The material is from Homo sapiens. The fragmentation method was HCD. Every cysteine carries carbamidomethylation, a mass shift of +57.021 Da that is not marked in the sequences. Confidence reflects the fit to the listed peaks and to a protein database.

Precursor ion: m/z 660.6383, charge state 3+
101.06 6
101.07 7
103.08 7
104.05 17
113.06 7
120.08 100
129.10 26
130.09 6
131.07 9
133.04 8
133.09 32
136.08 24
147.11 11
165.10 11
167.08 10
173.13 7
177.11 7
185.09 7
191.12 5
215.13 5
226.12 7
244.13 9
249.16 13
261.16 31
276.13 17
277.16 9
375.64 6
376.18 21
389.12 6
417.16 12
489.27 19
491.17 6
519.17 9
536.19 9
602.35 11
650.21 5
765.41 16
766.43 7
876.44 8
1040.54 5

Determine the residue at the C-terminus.
That is lysine (K).

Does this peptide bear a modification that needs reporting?
No modification to report.

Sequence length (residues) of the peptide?
It contains 17 residues.

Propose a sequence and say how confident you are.
CNGGFMTTAFQYIIDNK
Reliability: 99%

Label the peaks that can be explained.
101.07 immonium Q | 104.05 immonium M | 120.08 immonium F | 129.10 y1-H2O | 130.09 y1-NH3 | 133.04 a1 | 136.08 immonium Y | 147.11 y1 | 244.13 y2-NH3 | 261.16 y2 | 276.13 internal FQ | 376.18 y3 | 389.12 b4 | 489.27 y4 | 519.17 b5-NH3 | 536.19 b5 | 602.35 y5 | 650.21 b6-NH3 | 765.41 y6 | 876.44 y7-NH3 | 1040.54 y8

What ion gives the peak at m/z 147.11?
m/z 147.11 is identified as y1, representing the last residue (K), charge 1+.